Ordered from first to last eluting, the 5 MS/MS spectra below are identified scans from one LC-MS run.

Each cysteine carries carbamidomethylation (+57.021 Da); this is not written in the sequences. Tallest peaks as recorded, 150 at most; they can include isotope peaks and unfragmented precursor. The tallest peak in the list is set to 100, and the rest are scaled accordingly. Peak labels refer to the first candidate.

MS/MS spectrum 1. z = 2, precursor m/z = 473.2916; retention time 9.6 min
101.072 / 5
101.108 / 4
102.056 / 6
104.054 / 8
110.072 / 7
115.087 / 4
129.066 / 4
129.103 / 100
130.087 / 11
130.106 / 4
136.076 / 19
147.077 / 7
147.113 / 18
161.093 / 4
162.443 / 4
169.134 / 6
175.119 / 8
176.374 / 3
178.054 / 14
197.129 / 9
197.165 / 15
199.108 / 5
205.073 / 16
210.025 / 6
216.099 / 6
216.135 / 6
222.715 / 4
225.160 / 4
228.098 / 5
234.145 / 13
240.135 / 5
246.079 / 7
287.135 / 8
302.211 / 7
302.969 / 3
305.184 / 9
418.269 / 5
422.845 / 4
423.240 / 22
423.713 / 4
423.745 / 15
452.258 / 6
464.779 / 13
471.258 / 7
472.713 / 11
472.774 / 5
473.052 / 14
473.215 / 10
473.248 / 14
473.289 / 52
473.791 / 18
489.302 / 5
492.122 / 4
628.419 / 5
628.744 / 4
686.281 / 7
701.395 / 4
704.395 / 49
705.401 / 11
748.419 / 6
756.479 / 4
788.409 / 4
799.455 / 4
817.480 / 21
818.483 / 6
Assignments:
101.07  imm(Q)
101.11  a1
129.10  y1-H2O
130.09  y1-NH3
130.11  y1-H2O iso1
147.11  y1
216.14  y2-H2O
225.16  b2-NH3
234.15  y2
287.14  int(SQA)
305.18  y3
418.27  y4
464.78  parent-NH3²⁺
473.29  parent²⁺
473.79  parent²⁺ iso1
489.30  y5
704.40  y7
705.40  y7 iso1
817.48  y8
818.48  y8 iso1
Likeliest peptide: KISQALASK
Estimated probability: 0.99
Lower-ranked matches: n/a
Formula: C41H76N12O13
Protein's organism: Homo sapiens
Precursor neutral mass: 944.569 Da

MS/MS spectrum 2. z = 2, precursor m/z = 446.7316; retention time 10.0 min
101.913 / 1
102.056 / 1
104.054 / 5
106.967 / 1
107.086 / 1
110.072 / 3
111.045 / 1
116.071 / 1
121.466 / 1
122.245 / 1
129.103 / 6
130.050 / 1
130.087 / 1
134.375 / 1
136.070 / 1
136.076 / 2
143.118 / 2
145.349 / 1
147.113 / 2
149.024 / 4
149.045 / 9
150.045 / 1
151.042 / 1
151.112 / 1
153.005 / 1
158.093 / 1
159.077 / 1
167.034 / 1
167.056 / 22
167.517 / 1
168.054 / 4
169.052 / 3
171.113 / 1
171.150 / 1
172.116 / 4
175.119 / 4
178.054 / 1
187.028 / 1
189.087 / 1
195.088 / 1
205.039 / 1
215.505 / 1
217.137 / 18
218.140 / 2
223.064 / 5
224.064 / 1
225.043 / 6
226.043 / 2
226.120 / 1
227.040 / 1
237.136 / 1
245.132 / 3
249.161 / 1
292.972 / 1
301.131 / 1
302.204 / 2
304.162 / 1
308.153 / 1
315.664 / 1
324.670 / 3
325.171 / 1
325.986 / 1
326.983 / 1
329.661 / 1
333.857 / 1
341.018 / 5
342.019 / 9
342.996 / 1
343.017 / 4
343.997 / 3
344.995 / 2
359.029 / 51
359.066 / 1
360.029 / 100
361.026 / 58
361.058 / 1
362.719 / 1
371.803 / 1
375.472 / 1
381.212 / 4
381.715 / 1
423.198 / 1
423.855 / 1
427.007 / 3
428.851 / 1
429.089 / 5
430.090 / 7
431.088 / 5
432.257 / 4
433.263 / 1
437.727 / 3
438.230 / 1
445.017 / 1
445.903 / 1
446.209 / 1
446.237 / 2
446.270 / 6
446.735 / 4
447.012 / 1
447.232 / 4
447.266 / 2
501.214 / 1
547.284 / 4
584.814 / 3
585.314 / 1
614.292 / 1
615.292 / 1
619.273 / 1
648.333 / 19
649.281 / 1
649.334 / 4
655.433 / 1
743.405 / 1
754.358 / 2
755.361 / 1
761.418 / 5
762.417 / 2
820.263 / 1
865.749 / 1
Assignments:
102.06  imm(E)
104.05  imm(M)
158.09  y1-NH3
175.12  y1
217.14  a2
218.14  a2 iso1
245.13  b2
304.16  y2
315.66  y5-H2O²⁺
324.67  y5²⁺
325.17  y5²⁺ iso1
381.21  y6²⁺
381.72  y6²⁺ iso1
432.26  y3
433.26  y3 iso1
437.73  parent-H2O²⁺
438.23  parent-H2O²⁺ iso1
446.74  parent²⁺
547.28  y4
648.33  y5
649.33  y5 iso1
743.41  y6-H2O
761.42  y6
762.42  y6 iso1
Likeliest peptide: MLTDKER
Estimated probability: 0.98
Lower-ranked matches: n/a
Formula: C36H65N11O13S
Protein's organism: Homo sapiens
Precursor neutral mass: 891.449 Da

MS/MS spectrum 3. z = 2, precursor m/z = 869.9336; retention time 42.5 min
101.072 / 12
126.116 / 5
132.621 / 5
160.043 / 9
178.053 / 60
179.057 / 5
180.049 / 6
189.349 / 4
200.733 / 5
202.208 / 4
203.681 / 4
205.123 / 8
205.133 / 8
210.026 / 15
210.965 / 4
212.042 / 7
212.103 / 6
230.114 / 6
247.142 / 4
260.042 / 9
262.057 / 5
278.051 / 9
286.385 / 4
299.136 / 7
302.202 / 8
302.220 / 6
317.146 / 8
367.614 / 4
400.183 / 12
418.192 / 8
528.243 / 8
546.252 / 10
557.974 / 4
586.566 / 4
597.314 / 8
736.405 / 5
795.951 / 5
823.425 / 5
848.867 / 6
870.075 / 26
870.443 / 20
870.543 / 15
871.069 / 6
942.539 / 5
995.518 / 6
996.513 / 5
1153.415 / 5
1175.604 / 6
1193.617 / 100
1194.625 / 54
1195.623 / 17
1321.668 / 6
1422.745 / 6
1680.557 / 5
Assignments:
101.07  imm(Q)
212.10  int(QT-H2O)
230.11  int(QT)
299.14  b3-H2O
317.15  b3
400.18  b4-H2O
418.19  b4
528.24  b5-H2O
546.25  b5
597.31  y11²⁺
736.41  y6
823.43  y7
995.52  y9
996.51  y9 iso1
1175.60  y11-H2O
1193.62  y11
1194.63  y11 iso1
1195.62  y11 iso2
1321.67  y12
1422.75  y13
Likeliest peptide: TSQTQPTATSPLTSYR
Estimated probability: 0.90
Lower-ranked matches: n/a
Formula: C73H119N21O28
Protein's organism: Homo sapiens
Precursor neutral mass: 1737.853 Da

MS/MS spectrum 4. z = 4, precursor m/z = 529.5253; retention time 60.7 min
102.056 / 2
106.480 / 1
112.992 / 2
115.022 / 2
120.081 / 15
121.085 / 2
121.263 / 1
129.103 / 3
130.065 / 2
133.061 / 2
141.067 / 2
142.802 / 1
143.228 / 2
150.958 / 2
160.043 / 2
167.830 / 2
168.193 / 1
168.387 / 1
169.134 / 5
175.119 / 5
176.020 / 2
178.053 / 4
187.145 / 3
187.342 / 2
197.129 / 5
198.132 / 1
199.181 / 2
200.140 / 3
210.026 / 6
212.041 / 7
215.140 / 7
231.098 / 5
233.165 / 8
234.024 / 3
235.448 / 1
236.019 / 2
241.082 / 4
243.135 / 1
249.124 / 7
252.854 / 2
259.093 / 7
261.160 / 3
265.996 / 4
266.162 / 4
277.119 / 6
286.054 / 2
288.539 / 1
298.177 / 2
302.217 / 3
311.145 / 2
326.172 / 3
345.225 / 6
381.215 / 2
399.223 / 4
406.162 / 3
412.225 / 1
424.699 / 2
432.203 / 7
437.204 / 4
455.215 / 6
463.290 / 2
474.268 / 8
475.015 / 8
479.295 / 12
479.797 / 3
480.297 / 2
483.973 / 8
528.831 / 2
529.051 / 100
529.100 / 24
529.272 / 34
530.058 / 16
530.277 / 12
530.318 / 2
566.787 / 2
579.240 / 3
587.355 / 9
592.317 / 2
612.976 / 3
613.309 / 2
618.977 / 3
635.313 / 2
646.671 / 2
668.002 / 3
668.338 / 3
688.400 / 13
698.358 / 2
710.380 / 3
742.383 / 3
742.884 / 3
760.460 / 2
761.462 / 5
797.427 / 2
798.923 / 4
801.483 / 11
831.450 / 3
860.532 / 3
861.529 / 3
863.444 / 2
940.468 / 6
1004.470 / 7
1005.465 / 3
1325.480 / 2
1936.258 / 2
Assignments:
102.06  imm(E)
120.08  imm(F)
121.09  imm(F) iso1
175.12  y1
233.17  a2
261.16  b2
406.16  int(FEE)
432.20  y3
480.30  int(TLHK)
566.79  y9²⁺
579.24  y4
618.98  y15³⁺
635.31  y10²⁺
668.00  y16³⁺
668.34  y16³⁺ iso1
710.38  b12-H2O²⁺
742.38  y12²⁺
742.88  y12²⁺ iso1
798.92  y13²⁺
831.45  y14-CH4SO²⁺
863.44  y14²⁺
940.47  y8-CH4SO
1004.47  y8
1005.47  y8 iso1
Likeliest peptide: IFEELTLHKPTQVM(ox)PCR
Estimated probability: 0.99
Lower-ranked matches: n/a
Formula: C93H151N25O27S2
Protein's organism: Homo sapiens
Precursor neutral mass: 2114.072 Da

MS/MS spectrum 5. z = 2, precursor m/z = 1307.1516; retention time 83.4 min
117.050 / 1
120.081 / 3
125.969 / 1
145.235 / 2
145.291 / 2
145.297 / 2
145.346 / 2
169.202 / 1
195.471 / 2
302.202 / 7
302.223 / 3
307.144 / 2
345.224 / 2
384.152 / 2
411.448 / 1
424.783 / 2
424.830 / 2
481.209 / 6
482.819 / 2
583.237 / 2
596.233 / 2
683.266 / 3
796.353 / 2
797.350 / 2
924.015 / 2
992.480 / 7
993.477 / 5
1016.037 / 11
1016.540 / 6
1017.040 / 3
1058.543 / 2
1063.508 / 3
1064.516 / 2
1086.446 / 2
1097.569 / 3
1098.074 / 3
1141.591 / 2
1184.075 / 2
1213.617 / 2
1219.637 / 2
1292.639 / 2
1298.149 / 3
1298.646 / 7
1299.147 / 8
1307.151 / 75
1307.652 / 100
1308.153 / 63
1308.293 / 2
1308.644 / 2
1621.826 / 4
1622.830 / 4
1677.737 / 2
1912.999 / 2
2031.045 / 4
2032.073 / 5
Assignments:
307.14  y2
481.21  y4
583.24  b6
596.23  y5
683.27  y6
796.35  y7
797.35  y7 iso1
1016.04  y18²⁺
1016.54  y18²⁺ iso1
1017.04  y18²⁺ iso2
1058.54  b20-NH3²⁺
1097.57  y19²⁺
1098.07  y19²⁺ iso1
1298.15  parent-H2O²⁺
1298.65  parent-NH3²⁺
1299.15  parent-NH3²⁺ iso1
1307.15  parent²⁺
1307.65  parent²⁺ iso1
1308.15  parent²⁺ iso2
1308.64  parent²⁺ iso3
Likeliest peptide: SSGTSYPDVLKCLKAPILSDSSCK
Estimated probability: 0.90
Lower-ranked matches: n/a
Formula: C111H185N29O39S2
Protein's organism: Bos taurus
Precursor neutral mass: 2612.289 Da

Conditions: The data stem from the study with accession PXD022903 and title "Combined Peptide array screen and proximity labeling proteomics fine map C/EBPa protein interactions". Biological source: Homo sapiens. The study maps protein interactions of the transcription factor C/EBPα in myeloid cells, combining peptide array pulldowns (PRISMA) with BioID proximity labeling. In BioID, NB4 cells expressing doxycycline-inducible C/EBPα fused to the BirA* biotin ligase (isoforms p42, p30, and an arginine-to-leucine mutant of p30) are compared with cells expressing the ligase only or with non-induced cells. Enzyme: trypsin. Fragmentation was done with HCD.